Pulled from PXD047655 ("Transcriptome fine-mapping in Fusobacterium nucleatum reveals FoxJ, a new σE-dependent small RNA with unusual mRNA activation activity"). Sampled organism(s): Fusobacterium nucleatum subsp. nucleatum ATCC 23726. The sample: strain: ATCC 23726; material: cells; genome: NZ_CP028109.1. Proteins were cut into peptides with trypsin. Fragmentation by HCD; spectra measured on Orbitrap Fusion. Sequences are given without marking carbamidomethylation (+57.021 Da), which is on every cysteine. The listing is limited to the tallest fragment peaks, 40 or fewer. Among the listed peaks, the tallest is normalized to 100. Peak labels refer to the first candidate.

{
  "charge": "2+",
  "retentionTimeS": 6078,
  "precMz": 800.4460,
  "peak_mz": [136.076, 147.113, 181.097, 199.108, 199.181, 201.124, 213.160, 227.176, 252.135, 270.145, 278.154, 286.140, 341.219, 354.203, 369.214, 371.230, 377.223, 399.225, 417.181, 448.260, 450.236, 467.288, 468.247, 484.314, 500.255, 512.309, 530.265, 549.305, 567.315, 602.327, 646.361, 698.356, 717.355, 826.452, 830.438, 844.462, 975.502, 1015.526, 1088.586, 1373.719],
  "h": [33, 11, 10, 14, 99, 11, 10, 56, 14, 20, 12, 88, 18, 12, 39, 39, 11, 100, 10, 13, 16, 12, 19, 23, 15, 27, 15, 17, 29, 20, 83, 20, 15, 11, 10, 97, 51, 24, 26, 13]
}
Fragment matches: 147.113 (y1 +K) | 278.154 (y2 +M) | 377.223 (y3 +V) | 448.260 (y4 +A) | 549.305 (y5 +T) | 646.361 (y6 +P) | 844.462 (y8 +PT) | 975.502 (y9 +M) | 1088.586 (y10 +I) | 1373.719 (y13 +GDI) | 227.176 (b2 +II) | 399.225 (b4 +GD) | 512.309 (b5 +I) | 826.452 (y8-H2O) | 199.181 (a2) | 371.230 (a4) | 484.314 (a5) | 181.097 (PT-H2O internal) | 199.108 (PT internal) | 252.135 (PTA-H2O internal) | 270.145 (PTA internal) | 286.140 (IGD internal) | 369.214 (PTAV internal) | 468.247 (PTPTA internal) | 500.255 (PTAVM internal) | 567.315 (PTPTAV internal)
Best hit: IIGDIIMPTPTAVMK, near certain
PTMs: none; Molecular formula: C72H126N16O20S2; Calculated mass: 1598.8776 Da; Intensity explained: 81%; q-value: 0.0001; Protein: MutL protein (HMPREF0397_1008, D5RCS3); Residues: 225-239; Measured neutral mass: 1598.877 Da